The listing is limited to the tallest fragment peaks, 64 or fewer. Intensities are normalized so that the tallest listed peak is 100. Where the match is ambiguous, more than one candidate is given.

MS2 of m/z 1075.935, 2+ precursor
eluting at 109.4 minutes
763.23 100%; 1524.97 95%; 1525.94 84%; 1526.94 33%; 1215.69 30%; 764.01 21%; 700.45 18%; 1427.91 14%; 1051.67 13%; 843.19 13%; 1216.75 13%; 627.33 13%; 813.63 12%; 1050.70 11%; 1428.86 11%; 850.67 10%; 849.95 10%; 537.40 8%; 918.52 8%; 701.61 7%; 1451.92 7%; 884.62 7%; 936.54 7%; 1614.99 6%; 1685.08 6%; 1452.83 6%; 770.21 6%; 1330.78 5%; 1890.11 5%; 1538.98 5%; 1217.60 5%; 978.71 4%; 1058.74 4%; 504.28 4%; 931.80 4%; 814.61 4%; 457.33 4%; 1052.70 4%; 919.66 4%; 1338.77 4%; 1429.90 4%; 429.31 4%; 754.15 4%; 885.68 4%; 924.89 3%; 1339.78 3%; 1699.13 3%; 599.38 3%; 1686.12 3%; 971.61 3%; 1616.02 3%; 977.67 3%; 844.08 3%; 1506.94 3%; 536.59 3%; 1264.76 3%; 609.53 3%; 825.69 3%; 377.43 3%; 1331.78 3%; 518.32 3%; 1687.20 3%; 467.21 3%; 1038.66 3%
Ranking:
- E[Methyl]C[Carbamidomethyl]YC[Carbamidomethyl]PPDFPSALYC[Carbamidomethyl]DSR: highly likely
Calculated mass: 2149.8543 Da
Share of listed intensity explained: 78%
Bond coverage: 12 of 16
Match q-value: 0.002
Organism: Homo sapiens
Order not fixed by the main ion series: E1-Y3, F8-P9, S16-R17
Peak annotations: y3 = 377.43, b3 = 467.21, y4 = 537.40, a4 = 599.38, b4-H2O = 609.53, b4 = 627.33, y5 = 700.45, y5 13C = 701.61, y13++ = 763.23, y6 = 813.63, y6 13C = 814.61, y14++ = 843.19, y7 = 884.62, y7 13C = 885.68, b7-H2O = 918.52, b7-H2O 13C = 919.66, b7 = 936.54, y8 = 971.61, y9-H2O = 1050.70, y9-NH3 = 1051.67, y9-NH3 13C = 1052.70, y10 = 1215.69, y10 13C = 1216.75, y11 = 1330.78, y11 13C = 1331.78, b11 = 1338.77, b11 13C = 1339.78, y12 = 1427.91, y12 13C = 1428.86, b12 = 1451.92, b12 13C = 1452.83, y13-H2O = 1506.94, y13 = 1524.97, y13 13C = 1525.94, b13 = 1614.99, b13 13C = 1616.02, y14 = 1685.08, y14 13C = 1686.12, b15 = 1890.11

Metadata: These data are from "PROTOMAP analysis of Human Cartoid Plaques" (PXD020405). Sample origin: Homo sapiens. Sample details: material: carotid atherosclerotic plaque tissue; clinical group: carotid atherosclerosis; method: SDS-PAGE in-gel tryptic digest, label-free LC-MS/MS; fraction: gel band 9. The proteins were cleaved with trypsin. The peptide ions were fragmented by CID. Fragment m/z values are accurate only to about 0.5.